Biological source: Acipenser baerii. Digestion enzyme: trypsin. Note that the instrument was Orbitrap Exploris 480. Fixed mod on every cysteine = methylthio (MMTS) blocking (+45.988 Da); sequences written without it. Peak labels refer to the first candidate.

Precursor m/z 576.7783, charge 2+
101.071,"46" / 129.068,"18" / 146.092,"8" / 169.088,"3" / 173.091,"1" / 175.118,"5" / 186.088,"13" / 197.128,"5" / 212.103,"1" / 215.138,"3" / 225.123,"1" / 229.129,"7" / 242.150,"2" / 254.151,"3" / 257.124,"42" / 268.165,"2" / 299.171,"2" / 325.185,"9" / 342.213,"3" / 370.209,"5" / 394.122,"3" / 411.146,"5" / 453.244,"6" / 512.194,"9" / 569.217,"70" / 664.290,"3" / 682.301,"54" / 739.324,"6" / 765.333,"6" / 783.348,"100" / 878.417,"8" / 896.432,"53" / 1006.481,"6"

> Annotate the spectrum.
y1 +R 175.118, y3 +SC 411.146, y4 +T 512.194, y5 +G 569.217, y6 +L 682.301, y7 +T 783.348, y8 +L 896.432, b2 +AG 129.068, b3 +Q 257.124, b4 +L 370.209, y3-NH3 394.122, y6-H2O 664.290, y7-H2O 765.333, y8-H2O 878.417, y9-H2O 1006.481, b5-H2O 453.244, a2 101.071, a3 229.129, a4 342.213, int GQ 186.088, int LT-H2O 197.128, int LT 215.138, int QL 242.150, int GQL 299.171

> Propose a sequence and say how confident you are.
AGQLTLGTSCR - firm

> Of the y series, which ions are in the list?
y1, y3, y4, y5, y6, y7 and y8.

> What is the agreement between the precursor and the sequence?
Since the calculated m/z is 576.7786, the error works out to -0.6 ppm.

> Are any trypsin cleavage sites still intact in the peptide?
Zero missed sites.